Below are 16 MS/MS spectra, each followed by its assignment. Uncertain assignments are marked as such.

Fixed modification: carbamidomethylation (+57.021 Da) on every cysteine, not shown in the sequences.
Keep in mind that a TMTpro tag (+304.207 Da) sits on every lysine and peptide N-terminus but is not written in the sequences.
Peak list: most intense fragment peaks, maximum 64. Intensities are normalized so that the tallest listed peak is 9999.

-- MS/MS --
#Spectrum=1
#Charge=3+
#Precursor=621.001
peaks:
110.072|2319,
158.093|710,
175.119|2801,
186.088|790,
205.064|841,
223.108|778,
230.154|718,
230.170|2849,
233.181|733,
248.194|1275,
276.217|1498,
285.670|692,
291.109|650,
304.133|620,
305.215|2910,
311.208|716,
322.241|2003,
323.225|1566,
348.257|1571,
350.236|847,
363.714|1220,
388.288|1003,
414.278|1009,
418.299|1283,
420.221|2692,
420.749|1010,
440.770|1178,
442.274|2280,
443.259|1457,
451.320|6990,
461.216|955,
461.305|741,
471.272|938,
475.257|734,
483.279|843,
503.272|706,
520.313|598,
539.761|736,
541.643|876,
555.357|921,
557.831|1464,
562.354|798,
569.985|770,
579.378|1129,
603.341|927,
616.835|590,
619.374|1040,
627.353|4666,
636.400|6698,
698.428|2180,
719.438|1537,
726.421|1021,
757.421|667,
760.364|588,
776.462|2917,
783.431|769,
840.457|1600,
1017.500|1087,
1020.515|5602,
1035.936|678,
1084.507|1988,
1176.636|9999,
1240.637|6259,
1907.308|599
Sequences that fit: unknown

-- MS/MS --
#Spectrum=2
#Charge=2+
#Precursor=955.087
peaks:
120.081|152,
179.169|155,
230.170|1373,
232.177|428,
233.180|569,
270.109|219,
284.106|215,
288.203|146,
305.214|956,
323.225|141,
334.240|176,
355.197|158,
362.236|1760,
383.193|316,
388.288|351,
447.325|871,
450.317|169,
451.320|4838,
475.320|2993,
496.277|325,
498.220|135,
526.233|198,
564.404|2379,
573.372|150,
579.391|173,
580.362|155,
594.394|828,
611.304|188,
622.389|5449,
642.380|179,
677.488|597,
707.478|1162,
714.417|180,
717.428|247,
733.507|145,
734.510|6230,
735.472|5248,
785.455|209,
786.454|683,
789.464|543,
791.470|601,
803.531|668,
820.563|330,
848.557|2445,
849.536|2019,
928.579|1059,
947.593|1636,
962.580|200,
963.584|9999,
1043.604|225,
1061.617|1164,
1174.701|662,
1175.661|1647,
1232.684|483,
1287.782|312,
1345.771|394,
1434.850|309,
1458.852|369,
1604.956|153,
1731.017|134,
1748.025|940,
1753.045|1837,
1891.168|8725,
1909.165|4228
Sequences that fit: unassigned

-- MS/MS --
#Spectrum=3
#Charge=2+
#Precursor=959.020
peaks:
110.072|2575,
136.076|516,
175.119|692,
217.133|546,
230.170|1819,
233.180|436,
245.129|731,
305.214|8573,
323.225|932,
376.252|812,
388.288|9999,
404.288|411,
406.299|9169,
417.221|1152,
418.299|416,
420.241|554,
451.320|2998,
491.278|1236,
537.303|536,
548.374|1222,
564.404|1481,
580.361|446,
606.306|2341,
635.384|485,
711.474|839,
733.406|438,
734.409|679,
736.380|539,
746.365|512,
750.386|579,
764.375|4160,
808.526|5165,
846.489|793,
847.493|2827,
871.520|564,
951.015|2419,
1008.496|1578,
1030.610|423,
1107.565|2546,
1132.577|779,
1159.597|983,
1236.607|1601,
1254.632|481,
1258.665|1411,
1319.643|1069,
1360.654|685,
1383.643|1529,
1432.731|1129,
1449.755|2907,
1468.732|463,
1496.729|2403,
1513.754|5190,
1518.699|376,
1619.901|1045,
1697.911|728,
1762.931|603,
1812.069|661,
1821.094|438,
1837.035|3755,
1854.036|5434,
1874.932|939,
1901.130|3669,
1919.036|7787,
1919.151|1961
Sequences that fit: not identified

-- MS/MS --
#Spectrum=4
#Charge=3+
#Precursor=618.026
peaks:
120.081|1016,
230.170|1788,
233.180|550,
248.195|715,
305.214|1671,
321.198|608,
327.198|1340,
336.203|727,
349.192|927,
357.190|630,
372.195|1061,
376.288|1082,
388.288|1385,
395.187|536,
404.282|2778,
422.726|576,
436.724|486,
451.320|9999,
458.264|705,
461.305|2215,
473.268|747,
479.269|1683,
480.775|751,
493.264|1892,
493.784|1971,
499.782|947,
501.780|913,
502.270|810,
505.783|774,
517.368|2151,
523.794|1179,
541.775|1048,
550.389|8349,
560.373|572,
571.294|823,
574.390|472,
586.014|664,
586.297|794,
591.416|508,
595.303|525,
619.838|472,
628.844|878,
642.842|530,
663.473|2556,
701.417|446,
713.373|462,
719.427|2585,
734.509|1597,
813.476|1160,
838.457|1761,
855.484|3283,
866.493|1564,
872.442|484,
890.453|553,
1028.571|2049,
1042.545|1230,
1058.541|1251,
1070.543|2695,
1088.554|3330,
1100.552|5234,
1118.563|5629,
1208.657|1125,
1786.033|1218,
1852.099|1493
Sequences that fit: unknown

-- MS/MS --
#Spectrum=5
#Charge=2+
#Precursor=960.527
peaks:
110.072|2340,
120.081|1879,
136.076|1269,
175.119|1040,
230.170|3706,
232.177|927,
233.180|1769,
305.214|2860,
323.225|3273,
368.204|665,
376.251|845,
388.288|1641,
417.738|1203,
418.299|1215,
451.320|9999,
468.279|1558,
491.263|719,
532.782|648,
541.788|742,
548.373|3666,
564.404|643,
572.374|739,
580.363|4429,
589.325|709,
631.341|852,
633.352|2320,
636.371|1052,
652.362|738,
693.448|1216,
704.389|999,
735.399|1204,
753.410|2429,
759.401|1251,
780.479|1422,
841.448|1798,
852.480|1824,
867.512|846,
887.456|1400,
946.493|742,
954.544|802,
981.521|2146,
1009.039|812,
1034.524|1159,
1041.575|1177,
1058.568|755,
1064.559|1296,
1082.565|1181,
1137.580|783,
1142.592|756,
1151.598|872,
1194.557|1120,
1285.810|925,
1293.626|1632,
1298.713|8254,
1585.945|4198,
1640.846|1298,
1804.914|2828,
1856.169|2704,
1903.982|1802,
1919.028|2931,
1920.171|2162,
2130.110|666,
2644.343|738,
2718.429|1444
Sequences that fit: none found

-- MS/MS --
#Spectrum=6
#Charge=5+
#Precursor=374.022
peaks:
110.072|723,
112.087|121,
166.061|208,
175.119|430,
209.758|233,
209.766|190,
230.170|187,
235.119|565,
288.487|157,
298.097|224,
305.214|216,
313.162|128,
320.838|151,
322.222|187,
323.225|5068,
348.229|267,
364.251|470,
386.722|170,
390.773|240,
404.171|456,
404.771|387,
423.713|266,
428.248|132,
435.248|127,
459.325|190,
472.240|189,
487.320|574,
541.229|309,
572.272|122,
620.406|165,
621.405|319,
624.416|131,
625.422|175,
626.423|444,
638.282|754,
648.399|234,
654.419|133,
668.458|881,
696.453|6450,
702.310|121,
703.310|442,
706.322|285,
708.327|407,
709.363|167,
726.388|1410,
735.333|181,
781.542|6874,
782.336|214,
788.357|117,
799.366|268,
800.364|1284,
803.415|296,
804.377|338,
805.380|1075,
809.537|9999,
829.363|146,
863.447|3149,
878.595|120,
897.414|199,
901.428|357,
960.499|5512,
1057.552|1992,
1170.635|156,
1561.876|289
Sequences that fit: no reliable match

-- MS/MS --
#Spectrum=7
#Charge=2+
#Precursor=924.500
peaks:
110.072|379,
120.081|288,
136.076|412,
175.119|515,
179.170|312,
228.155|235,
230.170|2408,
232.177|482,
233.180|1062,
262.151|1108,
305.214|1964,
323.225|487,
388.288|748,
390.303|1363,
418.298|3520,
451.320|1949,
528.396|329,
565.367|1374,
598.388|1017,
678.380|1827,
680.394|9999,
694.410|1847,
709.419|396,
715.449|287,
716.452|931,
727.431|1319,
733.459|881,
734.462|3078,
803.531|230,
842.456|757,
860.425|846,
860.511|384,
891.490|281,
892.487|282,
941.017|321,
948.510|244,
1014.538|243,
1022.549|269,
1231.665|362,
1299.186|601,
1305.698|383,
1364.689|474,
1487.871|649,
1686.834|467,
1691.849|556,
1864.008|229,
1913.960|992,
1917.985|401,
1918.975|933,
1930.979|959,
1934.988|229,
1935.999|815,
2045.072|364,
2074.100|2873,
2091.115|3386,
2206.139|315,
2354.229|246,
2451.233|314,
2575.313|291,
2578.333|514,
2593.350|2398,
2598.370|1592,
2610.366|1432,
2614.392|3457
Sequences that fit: unassigned

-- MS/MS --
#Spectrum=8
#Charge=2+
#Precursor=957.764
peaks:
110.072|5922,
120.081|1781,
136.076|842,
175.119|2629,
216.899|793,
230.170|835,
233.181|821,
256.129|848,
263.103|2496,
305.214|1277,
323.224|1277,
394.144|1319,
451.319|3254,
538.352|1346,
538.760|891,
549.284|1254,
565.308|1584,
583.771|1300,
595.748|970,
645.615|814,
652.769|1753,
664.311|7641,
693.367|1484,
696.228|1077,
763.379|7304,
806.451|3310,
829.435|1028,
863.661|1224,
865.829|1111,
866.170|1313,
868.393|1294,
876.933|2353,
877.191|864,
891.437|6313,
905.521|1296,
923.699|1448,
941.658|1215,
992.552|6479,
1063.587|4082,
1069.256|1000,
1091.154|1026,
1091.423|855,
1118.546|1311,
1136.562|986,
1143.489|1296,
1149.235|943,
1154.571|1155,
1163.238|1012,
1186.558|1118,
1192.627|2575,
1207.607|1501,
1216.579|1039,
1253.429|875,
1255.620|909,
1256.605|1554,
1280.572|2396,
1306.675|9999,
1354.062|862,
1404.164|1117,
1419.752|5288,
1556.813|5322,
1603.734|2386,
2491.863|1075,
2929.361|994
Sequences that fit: no peptide assigned

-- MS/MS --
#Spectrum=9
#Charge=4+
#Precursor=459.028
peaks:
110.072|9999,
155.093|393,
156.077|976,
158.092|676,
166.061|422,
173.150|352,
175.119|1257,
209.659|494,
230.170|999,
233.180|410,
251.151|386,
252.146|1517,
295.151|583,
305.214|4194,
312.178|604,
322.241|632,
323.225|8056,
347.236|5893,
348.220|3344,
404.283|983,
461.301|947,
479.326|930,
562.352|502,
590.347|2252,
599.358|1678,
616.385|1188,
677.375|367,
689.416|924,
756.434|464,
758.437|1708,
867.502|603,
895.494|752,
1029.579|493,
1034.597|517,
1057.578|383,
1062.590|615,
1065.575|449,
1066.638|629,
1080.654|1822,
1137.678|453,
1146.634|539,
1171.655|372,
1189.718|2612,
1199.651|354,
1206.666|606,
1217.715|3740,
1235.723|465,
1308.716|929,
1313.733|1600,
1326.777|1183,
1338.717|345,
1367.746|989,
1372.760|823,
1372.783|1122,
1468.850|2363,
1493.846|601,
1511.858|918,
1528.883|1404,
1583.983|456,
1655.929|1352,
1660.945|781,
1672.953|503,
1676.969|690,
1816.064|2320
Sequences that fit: unidentified

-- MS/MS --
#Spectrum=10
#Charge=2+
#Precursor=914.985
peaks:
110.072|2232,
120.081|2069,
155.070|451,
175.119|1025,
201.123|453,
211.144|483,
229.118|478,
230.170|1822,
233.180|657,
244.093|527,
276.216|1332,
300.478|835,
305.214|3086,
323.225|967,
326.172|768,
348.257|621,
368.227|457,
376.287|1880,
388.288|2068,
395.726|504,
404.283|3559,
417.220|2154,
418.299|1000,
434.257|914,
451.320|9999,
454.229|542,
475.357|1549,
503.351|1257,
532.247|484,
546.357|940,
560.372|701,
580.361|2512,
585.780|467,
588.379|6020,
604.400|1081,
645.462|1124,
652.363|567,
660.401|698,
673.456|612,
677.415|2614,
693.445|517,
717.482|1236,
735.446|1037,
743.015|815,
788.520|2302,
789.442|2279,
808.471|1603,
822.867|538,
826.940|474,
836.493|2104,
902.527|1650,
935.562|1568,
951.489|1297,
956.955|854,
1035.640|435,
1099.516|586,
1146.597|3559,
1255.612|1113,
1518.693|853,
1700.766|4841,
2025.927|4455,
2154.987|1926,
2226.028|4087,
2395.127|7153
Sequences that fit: no peptide assigned

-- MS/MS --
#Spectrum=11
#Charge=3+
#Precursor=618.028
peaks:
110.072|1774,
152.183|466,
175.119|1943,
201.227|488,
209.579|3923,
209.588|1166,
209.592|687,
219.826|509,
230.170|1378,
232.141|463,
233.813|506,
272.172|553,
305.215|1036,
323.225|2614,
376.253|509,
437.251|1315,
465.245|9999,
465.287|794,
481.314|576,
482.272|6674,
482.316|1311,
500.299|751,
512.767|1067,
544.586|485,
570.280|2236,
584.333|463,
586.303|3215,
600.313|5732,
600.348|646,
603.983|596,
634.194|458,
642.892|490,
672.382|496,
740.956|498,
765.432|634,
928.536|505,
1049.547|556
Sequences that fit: no reliable match

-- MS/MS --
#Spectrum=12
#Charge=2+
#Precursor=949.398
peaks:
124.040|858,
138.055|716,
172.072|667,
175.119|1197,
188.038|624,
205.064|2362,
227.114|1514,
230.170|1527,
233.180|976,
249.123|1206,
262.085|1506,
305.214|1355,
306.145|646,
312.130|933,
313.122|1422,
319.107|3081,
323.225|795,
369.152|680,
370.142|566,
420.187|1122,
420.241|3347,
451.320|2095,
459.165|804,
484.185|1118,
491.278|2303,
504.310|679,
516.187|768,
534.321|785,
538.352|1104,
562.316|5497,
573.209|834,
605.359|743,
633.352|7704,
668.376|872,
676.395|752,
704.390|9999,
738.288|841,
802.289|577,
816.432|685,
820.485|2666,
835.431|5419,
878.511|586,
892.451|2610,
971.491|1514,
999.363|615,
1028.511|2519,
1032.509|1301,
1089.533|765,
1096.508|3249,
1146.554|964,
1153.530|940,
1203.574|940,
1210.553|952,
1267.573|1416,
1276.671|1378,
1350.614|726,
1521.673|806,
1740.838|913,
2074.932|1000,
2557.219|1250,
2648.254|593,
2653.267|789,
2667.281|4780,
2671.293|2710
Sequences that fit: not identified

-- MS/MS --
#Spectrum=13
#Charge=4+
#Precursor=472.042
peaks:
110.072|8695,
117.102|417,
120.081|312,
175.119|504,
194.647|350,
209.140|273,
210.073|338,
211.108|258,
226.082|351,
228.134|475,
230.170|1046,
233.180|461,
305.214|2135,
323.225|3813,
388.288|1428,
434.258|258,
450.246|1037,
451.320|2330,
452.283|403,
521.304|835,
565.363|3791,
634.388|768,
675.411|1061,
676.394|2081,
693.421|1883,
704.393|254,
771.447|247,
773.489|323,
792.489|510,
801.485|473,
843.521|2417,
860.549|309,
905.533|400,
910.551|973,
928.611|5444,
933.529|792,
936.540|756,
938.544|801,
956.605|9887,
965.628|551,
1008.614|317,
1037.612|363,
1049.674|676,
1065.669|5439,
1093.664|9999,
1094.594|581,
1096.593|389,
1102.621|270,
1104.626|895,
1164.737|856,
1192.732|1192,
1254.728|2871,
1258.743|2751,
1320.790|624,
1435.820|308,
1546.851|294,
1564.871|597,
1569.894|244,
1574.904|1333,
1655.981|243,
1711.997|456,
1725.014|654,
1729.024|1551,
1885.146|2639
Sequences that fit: unassigned

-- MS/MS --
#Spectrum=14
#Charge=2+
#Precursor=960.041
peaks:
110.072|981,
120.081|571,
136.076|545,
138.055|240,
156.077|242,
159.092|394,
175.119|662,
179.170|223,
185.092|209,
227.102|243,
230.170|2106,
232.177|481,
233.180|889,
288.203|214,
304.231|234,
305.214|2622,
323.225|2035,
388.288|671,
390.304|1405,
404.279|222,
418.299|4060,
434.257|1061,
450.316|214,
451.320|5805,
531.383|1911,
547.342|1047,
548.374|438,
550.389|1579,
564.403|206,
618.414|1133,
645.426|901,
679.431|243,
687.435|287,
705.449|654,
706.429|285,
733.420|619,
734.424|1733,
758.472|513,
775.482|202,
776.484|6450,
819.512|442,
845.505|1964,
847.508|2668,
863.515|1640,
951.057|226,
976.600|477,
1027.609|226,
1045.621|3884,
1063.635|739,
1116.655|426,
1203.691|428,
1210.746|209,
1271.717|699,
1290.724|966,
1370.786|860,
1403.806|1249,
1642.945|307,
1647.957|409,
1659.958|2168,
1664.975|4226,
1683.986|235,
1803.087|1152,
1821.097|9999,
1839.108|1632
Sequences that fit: no reliable match

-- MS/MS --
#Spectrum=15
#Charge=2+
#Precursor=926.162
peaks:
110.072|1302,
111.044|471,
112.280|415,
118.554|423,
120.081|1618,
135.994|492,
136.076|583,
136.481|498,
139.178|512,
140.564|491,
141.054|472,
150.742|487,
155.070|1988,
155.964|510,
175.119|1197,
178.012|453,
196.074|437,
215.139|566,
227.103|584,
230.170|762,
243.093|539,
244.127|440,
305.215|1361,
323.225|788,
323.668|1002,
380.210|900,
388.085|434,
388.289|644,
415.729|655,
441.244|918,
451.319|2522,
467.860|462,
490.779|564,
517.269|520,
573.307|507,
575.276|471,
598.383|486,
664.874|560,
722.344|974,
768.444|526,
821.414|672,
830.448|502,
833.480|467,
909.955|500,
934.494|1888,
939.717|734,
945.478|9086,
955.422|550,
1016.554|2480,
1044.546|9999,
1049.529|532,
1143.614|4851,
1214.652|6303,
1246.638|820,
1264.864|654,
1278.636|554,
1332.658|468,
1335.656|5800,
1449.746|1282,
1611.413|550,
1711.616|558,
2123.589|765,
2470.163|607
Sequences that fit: none found

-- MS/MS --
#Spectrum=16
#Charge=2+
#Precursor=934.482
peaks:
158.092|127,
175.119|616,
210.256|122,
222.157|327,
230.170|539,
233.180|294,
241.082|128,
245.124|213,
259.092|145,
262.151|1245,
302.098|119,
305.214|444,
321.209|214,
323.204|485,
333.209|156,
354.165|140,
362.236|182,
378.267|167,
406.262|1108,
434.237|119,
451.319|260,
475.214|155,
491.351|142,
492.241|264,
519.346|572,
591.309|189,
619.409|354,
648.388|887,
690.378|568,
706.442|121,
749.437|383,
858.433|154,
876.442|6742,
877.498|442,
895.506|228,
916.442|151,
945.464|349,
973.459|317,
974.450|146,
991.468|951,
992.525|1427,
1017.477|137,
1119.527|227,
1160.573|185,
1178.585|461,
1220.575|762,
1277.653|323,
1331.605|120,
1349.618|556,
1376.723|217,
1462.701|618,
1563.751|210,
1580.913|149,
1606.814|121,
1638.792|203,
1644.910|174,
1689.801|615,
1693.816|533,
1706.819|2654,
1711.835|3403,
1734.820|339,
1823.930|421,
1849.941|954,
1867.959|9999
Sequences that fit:
- TIEVFDPDANTWR | 45%
Peaks accounted for:
* 175.119 = y1
* 974.450 = y8
* 1220.575 = y10
* 1349.618 = y11
* 1462.701 = y12
* 406.262 = b1
* 519.346 = b2
* 648.388 = b3
* 1693.816 = b12
* 158.092 = y1-NH3
* 1331.605 = y11-H2O
* 378.267 = a1
* 491.351 = a2
* 1867.959 = precursor
* 305.214 = intact tag

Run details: The biological source of the sample is Python bivittatus. Digest: trypsin. Which instrument? Q Exactive HF-X. Fragment peaks have been charge-reduced to 1+ wherever their charge could be determined.